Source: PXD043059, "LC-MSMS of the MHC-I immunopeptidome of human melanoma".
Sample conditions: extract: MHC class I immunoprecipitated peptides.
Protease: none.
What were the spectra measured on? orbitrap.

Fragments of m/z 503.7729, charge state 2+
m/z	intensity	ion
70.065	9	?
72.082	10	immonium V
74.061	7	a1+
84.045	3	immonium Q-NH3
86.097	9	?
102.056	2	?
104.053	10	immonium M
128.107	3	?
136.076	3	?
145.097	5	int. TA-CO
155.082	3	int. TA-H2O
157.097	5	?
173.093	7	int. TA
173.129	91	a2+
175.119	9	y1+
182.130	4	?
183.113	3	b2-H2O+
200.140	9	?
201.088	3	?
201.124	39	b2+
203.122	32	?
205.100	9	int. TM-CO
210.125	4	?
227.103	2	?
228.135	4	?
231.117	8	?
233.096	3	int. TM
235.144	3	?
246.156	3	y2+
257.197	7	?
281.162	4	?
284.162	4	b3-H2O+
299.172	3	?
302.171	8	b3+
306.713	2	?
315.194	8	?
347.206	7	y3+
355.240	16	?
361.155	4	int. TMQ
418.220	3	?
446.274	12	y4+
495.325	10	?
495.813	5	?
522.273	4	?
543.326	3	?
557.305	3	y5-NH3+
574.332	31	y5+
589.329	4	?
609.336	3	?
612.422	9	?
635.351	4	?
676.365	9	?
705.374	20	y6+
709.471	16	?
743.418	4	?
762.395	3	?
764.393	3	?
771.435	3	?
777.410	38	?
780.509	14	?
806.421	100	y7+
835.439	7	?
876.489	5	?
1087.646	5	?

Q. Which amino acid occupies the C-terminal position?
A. R (arginine).

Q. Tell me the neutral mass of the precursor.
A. 1005.531 Da, from (m/z − 1.00728) × 2.

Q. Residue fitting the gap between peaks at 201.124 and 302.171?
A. A gap of 101.047 fits threonine (T), residue mass 101.048.

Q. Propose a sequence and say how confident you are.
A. TVTMQVTAR
How sure: 99%
Alternatives: -
Probably co-isolated: QVAPPVLKR [z=2] - b2+ 228.135, b3+ 299.172, y5+ 612.422, y6+ 709.471, y7+ 780.509